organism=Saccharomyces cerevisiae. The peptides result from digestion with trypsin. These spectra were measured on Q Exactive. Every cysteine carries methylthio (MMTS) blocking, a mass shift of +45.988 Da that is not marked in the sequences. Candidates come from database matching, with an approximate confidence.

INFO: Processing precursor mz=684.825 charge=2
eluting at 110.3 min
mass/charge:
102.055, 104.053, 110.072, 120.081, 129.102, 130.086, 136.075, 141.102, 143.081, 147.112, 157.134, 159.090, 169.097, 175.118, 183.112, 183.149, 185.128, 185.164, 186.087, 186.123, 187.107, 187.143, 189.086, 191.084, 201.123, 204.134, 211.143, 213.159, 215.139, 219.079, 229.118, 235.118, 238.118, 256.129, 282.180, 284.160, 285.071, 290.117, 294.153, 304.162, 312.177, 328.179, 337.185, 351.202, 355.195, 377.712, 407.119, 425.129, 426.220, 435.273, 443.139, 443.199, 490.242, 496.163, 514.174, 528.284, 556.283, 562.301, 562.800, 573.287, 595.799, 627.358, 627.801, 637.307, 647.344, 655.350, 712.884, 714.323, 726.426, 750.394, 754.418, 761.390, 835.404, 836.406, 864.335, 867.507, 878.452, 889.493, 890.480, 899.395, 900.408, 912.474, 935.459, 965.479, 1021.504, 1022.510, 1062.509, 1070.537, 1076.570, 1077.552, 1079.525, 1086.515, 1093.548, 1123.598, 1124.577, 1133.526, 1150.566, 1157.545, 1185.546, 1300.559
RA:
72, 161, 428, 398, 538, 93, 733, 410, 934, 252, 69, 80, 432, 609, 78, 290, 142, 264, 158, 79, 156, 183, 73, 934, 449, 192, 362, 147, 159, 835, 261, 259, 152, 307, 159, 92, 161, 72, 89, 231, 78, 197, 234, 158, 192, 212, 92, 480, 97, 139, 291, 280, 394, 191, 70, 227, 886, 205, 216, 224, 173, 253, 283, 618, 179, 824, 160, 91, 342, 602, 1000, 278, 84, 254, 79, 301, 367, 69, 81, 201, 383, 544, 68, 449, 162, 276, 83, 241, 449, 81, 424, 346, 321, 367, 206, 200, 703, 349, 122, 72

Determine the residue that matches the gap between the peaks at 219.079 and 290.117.
Observed 71.038, residue mass 71.037, matched to alanine (A).

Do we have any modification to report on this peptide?
Negative.

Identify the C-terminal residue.
Arginine, written R.

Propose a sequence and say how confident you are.
SMANSQLFWER (0.90)

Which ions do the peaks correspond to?
imm(E) 102.06; imm(M) 104.05; imm(F) 120.08; imm(W) 159.09; y1 175.12; a2 191.08; b2 219.08; b3 290.12; y2 304.16; y3 490.24; y4 637.31; b7-18 714.32; y5 750.39; y6 878.45; y7 965.48; y8-17 1062.51; y8 1079.53; y9-17 1133.53; y9 1150.57

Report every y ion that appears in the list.
y1, y2, y3, y4, y5, y6, y7, y8 and y9.

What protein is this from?
Ataxin-10 homolog (CTR86, P25355), residues 53 to 63.

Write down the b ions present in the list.
b2 and b3.